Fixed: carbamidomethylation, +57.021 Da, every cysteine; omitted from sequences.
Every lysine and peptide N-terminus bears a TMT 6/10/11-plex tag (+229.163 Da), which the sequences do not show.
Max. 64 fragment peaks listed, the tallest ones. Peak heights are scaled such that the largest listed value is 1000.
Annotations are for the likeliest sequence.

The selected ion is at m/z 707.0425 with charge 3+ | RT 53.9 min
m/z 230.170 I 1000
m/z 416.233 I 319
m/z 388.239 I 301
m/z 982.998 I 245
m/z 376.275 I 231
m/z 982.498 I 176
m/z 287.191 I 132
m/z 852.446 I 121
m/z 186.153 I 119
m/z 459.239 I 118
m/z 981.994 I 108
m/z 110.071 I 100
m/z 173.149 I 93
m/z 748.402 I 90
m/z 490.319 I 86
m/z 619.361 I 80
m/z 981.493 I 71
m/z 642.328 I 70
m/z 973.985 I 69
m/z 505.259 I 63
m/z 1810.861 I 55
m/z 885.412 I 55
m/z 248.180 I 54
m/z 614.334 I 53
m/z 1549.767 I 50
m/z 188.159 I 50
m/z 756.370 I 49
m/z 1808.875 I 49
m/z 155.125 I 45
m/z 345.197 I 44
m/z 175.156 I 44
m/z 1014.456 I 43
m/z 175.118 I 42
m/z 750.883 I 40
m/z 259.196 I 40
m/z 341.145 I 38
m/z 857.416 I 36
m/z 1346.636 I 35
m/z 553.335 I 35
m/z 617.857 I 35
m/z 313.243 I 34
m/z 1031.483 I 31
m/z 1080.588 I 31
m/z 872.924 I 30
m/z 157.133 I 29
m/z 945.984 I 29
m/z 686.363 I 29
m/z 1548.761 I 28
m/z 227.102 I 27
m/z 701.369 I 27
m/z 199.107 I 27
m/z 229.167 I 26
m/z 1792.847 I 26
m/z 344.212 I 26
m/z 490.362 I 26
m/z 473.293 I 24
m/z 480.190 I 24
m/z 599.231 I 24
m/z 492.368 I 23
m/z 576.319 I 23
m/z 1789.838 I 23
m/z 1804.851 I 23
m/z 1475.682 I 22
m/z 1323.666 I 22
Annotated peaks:
- 230.170: intact tag
- 259.196: a1
- 287.191: b1
- 341.145: int PEN
- 376.275: y1
- 388.239: a2
- 416.233: b2
- 473.293: y2-NH3
- 490.319: y2
- 553.335: y5++
- 599.231: int PENEE
- 614.334: a4
- 617.857: y6++
- 619.361: y3
- 642.328: b4
- 686.363: b8++
- 701.369: parent-NH3+++
- 748.402: y4
- 750.883: b9++
- 756.370: b5
- 852.446: y10++
- 857.416: a6
- 885.412: b6
- 1014.456: b7
Best match: GEPENEEKEENK, secure
Formula: C81[13C]12H150N19[15N]3O33
Theoretical neutral mass: 2118.1049 Da
Explained intensity: 58%
Protein match: Heterochromatin protein 1-binding protein 3 (HP1BP3, Q5SSJ5)
Organism: Homo sapiens

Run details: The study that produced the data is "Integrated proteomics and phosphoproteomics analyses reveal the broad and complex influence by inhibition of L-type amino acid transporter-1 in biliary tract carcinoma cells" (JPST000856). The sample was taken from Homo sapiens. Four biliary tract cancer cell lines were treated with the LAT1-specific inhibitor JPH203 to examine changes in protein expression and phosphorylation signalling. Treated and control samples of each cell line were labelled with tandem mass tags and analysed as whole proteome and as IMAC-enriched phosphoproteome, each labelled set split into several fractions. Sample conditions: strain: HuCCT1; material: biliary tract cancer cells; extract: whole proteome. Digestion: trypsin. Acquisition was done on Q Exactive.